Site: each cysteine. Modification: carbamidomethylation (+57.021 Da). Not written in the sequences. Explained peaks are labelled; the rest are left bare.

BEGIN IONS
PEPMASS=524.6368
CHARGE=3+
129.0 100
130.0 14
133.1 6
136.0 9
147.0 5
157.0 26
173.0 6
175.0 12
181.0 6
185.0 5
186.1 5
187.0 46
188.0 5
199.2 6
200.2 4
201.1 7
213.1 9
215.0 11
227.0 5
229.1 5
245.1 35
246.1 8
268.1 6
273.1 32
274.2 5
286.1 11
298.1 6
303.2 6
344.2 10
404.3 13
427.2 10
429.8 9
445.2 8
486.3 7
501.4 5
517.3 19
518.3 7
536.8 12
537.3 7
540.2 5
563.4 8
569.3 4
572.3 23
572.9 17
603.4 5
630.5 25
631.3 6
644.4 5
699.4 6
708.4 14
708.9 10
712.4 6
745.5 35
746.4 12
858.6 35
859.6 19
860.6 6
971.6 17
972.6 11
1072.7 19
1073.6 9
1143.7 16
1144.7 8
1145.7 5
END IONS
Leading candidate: no peptide assigned
Neutral mass: 1570.889 Da

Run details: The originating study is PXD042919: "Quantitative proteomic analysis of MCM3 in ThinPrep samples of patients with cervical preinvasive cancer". The sample was sourced from Homo sapiens. Experimental condition: material: cervical cytology cells (ThinPrep liquid-based sample); method: Orbitrap Fusion, DDA. Proteins were subjected to digestion with trypsin. Low-resolution MS/MS; allow 0.5 m/z on fragment masses.